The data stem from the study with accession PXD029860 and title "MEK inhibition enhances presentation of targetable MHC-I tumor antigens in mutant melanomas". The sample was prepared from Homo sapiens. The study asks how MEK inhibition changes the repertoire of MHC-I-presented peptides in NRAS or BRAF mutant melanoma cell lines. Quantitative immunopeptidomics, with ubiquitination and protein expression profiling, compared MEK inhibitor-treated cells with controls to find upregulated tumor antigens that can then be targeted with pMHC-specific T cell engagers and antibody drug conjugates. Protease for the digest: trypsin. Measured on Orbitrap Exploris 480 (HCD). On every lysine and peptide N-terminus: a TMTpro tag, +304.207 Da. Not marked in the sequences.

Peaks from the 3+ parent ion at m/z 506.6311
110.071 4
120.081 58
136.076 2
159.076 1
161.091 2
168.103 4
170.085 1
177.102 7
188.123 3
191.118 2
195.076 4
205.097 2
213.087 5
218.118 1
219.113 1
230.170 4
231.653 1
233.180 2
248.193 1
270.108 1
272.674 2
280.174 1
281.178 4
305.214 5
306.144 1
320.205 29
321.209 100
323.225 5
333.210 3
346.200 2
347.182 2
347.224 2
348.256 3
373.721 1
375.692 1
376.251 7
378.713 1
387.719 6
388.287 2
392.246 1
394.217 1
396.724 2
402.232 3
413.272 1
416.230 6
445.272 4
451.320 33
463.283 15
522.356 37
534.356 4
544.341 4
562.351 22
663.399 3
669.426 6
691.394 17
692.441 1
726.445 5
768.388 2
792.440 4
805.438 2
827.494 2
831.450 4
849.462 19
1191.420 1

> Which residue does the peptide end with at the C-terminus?
The residue is lysine (K).

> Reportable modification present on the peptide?
No.

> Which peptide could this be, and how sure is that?
ASVETGFAK (high, 99%)

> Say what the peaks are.
- 120.081: immonium F
- 159.076: TG internal
- 177.102: GF-CO internal
- 191.118: FA-CO internal
- 205.097: GF internal
- 219.113: FA internal
- 305.214: tag ion
- 306.144: TGF internal
- 348.256: a1
- 376.251: b1
- 445.272: b2-H2O
- 451.320: y1
- 463.283: b2
- 522.356: y2
- 534.356: a3
- 544.341: b3-H2O
- 562.351: b3
- 663.399: a4
- 669.426: y3
- 691.394: b4
- 726.445: y4
- 792.440: b5
- 827.494: y5
- 831.450: b6-H2O
- 849.462: b6

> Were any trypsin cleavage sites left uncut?
Missed cleavages: none.

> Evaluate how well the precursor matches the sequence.
Against the calculated m/z of 506.6322, the error is -2.1 ppm.